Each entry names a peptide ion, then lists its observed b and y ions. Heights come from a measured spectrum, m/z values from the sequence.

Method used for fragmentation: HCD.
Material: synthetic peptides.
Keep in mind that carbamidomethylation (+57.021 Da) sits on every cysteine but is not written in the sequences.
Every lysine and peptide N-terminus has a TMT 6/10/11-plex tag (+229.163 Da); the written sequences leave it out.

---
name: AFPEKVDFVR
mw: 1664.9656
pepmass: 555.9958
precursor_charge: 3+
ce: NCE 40
peak_mz: [623.37, 421.26, 175.12, 301.21, 448.28, 516.32, 609.86, 683.39, 696.90, 674.37, 1218.70, 746.43, 496.81, 536.28, 565.85, 635.35, 274.19, 561.33, 992.61, 1121.65]
h: [1.00, 0.72, 0.69, 0.43, 0.43, 0.27, 0.27, 0.24, 0.12, 0.11, 0.11, 0.10, 0.09, 0.06, 0.06, 0.06, 0.05, 0.03, 0.03, 0.03]
ion: ["b7++", "y3", "y1", "b1", "b2", "b5++", "y8++", "y9++", "b8++", "b4", "y8", "b9++", "y6++", "y4", "b6++", "y5", "y2", "y7++", "y6", "y7"]

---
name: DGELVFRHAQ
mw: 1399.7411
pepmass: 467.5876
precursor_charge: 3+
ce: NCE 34
peak_mz: [531.26, 523.80, 658.34, 147.08, 644.35, 345.20, 592.32, 757.41, 627.84, 402.22, 743.41, 511.27, 218.11, 355.17, 329.67, 379.21, 870.49, 890.48, 1046.58]
h: [1.00, 0.60, 0.58, 0.54, 0.51, 0.46, 0.36, 0.21, 0.19, 0.18, 0.15, 0.13, 0.12, 0.09, 0.05, 0.05, 0.02, 0.02, 0.02]
ion: ["b3", "b7++", "y5", "y1", "b4", "b1", "b8++", "y6", "b9++", "b2", "b5", "y4", "y2", "y3", "y5++", "y6++", "y7", "b6", "b7"]

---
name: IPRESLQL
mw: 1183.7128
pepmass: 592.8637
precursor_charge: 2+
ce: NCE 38
peak_mz: [842.47, 343.25, 527.32, 406.75, 463.29, 363.23, 260.16, 132.10, 925.57, 812.48, 1053.63, 373.24, 745.42]
h: [1.00, 0.91, 0.89, 0.23, 0.20, 0.18, 0.15, 0.10, 0.08, 0.03, 0.03, 0.02, 0.02]
ion: ["y7", "b1", "b7++", "b5++", "b6++", "b4++", "y2", "y1", "b6", "b5", "b7", "y3", "y6"]

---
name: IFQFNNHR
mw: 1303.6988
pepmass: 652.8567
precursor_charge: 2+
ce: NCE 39
peak_mz: [343.25, 175.12, 618.38, 962.46, 312.18, 490.32, 1130.59, 993.54, 879.49, 765.45, 815.39, 426.22, 540.26, 565.80]
h: [1.00, 0.54, 0.22, 0.20, 0.14, 0.13, 0.11, 0.10, 0.09, 0.06, 0.05, 0.04, 0.03, 0.02]
ion: ["b1", "y1", "b3", "y7", "y2", "b2", "b7", "b6", "b5", "b4", "y6", "y3", "y4", "b7++"]

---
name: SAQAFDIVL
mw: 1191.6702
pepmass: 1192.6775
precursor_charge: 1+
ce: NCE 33
peak_mz: [849.43, 962.51, 516.30, 587.34, 1061.58, 734.40, 388.24, 317.20]
h: [1.00, 0.36, 0.30, 0.29, 0.20, 0.14, 0.13, 0.08]
ion: ["b6", "b7", "b3", "b4", "b8", "b5", "b2", "b1"]

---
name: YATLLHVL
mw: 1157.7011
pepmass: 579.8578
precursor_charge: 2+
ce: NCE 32
peak_mz: [791.49, 464.78, 678.40, 514.31, 368.23, 565.32, 231.17, 464.27, 928.55, 393.23, 481.31]
h: [1.00, 0.97, 0.35, 0.19, 0.11, 0.08, 0.05, 0.05, 0.03, 0.02, 0.01]
ion: ["b5", "b6++", "b4", "b7++", "y3", "b3", "y2", "b2", "b6", "b1", "y4"]

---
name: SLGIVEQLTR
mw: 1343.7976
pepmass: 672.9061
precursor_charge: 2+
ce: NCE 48
peak_mz: [487.31, 600.39, 175.12, 317.20, 699.46, 430.29, 517.31, 828.50, 276.17, 389.25, 915.53, 745.42, 956.56, 646.35]
h: [1.00, 0.86, 0.80, 0.60, 0.34, 0.26, 0.25, 0.18, 0.13, 0.10, 0.08, 0.05, 0.05, 0.03]
ion: ["b3", "b4", "y1", "b1", "b5", "b2", "y4", "b6", "y2", "y3", "y8", "y6", "b7", "y5"]